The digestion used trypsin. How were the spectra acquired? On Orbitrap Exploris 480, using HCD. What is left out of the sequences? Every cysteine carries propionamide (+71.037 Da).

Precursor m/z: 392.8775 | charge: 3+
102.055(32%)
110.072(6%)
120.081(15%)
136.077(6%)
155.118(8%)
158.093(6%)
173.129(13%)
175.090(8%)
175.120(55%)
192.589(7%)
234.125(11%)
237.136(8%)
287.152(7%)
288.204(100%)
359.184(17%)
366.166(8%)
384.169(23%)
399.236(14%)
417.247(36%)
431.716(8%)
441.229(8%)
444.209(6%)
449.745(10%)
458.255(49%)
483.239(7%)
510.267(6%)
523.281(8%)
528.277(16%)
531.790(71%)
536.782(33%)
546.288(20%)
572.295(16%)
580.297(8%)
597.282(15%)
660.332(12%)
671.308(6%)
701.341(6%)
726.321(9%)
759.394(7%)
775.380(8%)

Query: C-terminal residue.
Arginine, i.e. R.

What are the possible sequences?
NFRVNEEIR [firm]

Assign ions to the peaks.
102.06 = immonium E, 120.08 = immonium F, 158.09 = y1-NH3+, 175.12 = y1+, 234.13 = a2+, 288.20 = y2+, 399.24 = y3-H2O+, 417.25 = y3+, 449.75 = y7-NH3++, 458.26 = y7++, 523.28 = y8-NH3++, 528.28 = y4-H2O+, 531.79 = y8++, 546.29 = y4+, 660.33 = y5+, 759.39 = y6+

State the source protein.
Translation initiation factor IF-3 (infC, A0A1M6F777, Desulfofundulus thermosubterraneus), residues 18 to 26.